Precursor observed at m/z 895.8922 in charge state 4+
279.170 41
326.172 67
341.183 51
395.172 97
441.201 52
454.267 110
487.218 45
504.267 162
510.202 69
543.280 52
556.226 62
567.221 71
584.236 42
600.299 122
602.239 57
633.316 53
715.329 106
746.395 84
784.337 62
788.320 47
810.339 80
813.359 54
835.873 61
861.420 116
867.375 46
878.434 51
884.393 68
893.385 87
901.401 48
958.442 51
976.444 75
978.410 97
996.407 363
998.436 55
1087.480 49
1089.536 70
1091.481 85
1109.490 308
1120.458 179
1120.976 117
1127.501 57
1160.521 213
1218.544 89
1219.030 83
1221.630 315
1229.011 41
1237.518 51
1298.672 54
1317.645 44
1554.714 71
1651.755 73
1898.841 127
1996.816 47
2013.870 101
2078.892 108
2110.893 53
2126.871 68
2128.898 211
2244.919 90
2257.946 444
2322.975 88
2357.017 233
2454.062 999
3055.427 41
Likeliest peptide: EPWDGKDGELPVEDDIDLSDVELDDLEKDEL plus a calcium ion in place of two protons (+37.947 Da), site not determined, probability 40% / something else, probability 60%
Labelled peaks:
| m/z | ion |
|---|---|
| 504.27 | y4 |
| 633.32 | y5 |
| 746.40 | y6 |
| 861.42 | y7 |
| 976.44 | y8 |
| 1089.54 | y9 |
| 835.87 | y14^2 |
| 893.39 | y15^2 |
| 1898.84 | y16 |
| 2013.87 | y17 |
| 2128.90 | y18 |
| 2257.95 | y19 |
| 2357.02 | y20 |
| 2454.06 | y21 |
| 1127.50 | b10 |
| 958.44 | y8-H2O |
| 998.44 | y17-H2O^2 |
| 2110.89 | y18-H2O |
| 1120.46 | y19-H2O^2 |
| 1219.03 | y21-NH3^2 |
| 395.17 | b3-H2O |
| 510.20 | b4-H2O |
| 567.22 | b5-H2O |
| 810.34 | b7-H2O |
| 996.41 | b9-H2O |
| 1109.49 | b10-H2O |
| 1237.52 | b22-H2O^2 |
| 326.17 | int PVE |
| 441.20 | int PVED |
| 556.23 | int PVEDD |

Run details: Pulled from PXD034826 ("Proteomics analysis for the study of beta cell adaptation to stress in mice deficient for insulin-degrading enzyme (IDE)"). The sample was obtained from Mus musculus. The sample: strain: NOD; material: pancreatic islets. enzyme=trypsin. Instrument used: timsTOF. The peak lists were processed by MaxQuant, which moves fragments of known charge to their 1+ m/z.